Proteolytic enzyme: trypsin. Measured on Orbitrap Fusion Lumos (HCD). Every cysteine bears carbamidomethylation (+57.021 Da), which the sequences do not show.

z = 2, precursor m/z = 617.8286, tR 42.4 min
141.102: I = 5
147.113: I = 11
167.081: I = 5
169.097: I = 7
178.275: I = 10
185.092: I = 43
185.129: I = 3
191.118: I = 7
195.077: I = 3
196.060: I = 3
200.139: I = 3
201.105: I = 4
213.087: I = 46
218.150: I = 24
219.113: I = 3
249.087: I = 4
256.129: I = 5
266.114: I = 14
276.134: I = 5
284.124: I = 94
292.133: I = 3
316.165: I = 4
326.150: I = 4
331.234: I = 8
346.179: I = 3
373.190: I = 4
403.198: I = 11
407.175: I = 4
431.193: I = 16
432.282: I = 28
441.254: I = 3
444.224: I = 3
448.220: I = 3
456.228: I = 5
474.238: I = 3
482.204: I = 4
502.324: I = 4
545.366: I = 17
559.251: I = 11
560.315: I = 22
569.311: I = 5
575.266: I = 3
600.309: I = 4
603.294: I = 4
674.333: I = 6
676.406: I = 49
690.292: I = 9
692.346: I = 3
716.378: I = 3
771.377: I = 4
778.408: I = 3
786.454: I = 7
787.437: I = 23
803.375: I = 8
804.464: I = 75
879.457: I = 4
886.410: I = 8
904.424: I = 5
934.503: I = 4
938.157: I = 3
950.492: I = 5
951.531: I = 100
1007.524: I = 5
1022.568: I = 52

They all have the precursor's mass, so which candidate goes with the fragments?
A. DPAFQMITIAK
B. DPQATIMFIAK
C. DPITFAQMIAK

A, sequence DPAFQMITIAK. Matched b and y ions: 17 for A, 7 for B and 7 for C.

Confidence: very high, 99%
Marked peaks: 141.102 -> internal PA-CO; 147.113 -> y1; 169.097 -> internal PA; 185.092 -> a2; 185.129 -> internal IA; 191.118 -> internal AF-CO; 195.077 -> b2-H2O; 200.139 -> y2-H2O; 213.087 -> b2; 218.150 -> y2; 219.113 -> internal AF; 256.129 -> a3; 266.114 -> b3-H2O; 276.134 -> internal FQ; 284.124 -> b3; 316.165 -> internal PAF; 331.234 -> y3; 346.179 -> internal MIT; 373.190 -> internal QMI; 403.198 -> a4; 407.175 -> internal FQM; 431.193 -> b4; 432.282 -> y4; 444.224 -> internal PAFQ; 474.238 -> internal QMIT; 545.366 -> y5; 559.251 -> b5; 560.315 -> y10 2+; 575.266 -> internal PAFQM; 676.406 -> y6; 690.292 -> b6; 786.454 -> y7-H2O; 787.437 -> y7-NH3; 803.375 -> b7; 804.464 -> y7; 886.410 -> b8-H2O; 904.424 -> b8; 934.503 -> y8-NH3; 951.531 -> y8; 1022.568 -> y9